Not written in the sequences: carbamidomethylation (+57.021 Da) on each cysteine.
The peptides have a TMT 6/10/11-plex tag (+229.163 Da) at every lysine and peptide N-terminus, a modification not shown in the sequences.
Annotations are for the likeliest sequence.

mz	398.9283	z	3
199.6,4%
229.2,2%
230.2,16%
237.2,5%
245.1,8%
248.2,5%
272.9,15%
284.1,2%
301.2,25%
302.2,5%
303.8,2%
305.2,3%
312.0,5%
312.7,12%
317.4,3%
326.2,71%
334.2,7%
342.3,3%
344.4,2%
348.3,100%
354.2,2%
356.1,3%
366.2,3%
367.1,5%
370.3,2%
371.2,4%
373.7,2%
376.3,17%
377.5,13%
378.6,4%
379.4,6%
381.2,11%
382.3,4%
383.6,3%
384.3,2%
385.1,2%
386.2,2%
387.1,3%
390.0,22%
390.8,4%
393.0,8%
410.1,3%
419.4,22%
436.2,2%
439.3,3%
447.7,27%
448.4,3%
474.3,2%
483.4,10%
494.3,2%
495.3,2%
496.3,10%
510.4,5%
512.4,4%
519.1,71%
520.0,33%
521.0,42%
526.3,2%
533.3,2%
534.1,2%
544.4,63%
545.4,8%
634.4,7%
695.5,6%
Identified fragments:
- 376.3: y1 +K
- 544.4: y3 +PA
- 272.9: y3^2+
- 301.2: b1 +A
- 326.2: b4^2+ +PPR
- 370.3: a2
- 393.0: p-H2O^3+
- 545.4: y3 M+1
Top hit: APPRPAK (95%)
Mods: only the fixed ones
Elemental formula: C49[13C]8H97N13[15N]2O12
Calculated mass: 1193.7650 Da
Precursor error: -1.6 ppm
Bond coverage: 3 of 6
Species: Homo sapiens
Neutral mass: 1193.763 Da
Order not fixed by the main ion series: P2-R4, P5-A6

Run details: The sample comes from Homo sapiens. Digestion enzyme: trypsin. Run on Orbitrap Fusion Lumos, fragmented with CID. Fragment masses are of low resolution, good to about 0.5 m/z.